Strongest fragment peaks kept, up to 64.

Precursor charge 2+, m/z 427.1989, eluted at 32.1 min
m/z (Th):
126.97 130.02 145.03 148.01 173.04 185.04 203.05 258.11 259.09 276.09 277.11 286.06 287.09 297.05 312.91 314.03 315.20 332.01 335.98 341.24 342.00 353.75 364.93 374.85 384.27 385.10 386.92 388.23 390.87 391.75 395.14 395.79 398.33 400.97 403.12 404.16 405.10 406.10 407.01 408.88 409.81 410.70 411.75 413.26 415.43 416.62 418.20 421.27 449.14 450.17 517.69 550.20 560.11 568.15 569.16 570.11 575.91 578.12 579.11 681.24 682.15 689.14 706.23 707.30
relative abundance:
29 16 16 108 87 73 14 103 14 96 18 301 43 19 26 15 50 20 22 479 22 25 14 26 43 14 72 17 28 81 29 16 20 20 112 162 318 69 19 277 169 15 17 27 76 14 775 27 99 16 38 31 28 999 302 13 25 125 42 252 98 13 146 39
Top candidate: GDIYEKE (very high)
Modified residues: none; Calculated mass: 852.3865 Da; Bond coverage: 5 of 6; Measured neutral mass: 852.383 Da; Residues whose order the peaks leave open: G1-D2
Ions assigned: 148.01: y(1); 276.09: y(2); 405.10: y(3); 568.15: y(4); 681.24: y(5); 341.24: y(5)^2; 173.04: b(2); 286.06: b(3); 449.14: b(4); 578.12: b(5); 706.23: b(6); 560.11: b(5)-18; 258.11: a(3) or y(2)-18; 418.20: precursor-18^2; 406.10: y(3) 13C; 450.17: b(4) 13C; 569.16: y(4) 13C; 579.11: b(5) 13C; 682.15: y(5) 13C; 707.30: b(6) 13C

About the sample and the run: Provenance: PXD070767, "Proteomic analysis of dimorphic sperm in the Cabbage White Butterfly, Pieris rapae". Organism of origin: Pieris rapae rapae. Experimental condition: health: wild-caught adult male. The proteins underwent trypsin digestion. The spectra come from Orbitrap Fusion Lumos, and fragmentation was by CID. Fragments were measured at unit resolution, so match them within 0.5 m/z.